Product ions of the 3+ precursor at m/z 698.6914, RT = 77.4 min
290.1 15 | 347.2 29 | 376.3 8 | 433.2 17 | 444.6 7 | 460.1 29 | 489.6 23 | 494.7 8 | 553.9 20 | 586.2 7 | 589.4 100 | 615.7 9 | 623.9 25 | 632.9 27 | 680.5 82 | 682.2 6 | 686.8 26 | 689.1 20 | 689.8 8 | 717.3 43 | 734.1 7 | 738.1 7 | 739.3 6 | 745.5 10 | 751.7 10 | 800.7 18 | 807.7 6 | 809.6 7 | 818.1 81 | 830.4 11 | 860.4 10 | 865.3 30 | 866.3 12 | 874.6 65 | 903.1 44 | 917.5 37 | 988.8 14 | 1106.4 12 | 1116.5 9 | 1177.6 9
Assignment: [TMT6plex]-ELMMMLQASLQEIGDR (0.99)
Modified residues: a TMT 6/10/11-plex tag on the N-terminus; Monoisotopic mass: 2093.0522 Da; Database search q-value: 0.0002; From protein: Centromere/kinetochore protein zw10 homolog (ZW10, O43264); Residues: 725-740; Protein's organism: Homo sapiens; Precursor neutral mass: 2093.052 Da
Explained peaks: 589.4: b8++ or y5+, 680.5: b10-H2O++ or y12++, 818.1: b12++, 874.6: b13++, 903.1: b14++, 717.3: y6+, 917.5: y8+, 865.3: b5+, 347.2: y3+, 460.1: y4+, 632.9: b9++, 623.9: b9-H2O++, 553.9: b7++, 433.2: b5++, 290.1: y2+, 866.3: b5+ isotope, 1106.4: b7+, 830.4: y7+, 1177.6: b8+, 1116.5: y10+, 615.7: y11++, 494.7: y9++, 689.8: b10++

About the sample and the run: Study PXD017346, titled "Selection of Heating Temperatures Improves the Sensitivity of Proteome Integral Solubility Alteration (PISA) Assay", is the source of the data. Sample from Homo sapiens. Experimental condition: material: cell line lysate. The digestion used trypsin. The spectra come from Orbitrap Fusion, and fragmentation was by CID. Expect fragment mass errors of up to 0.5 m/z.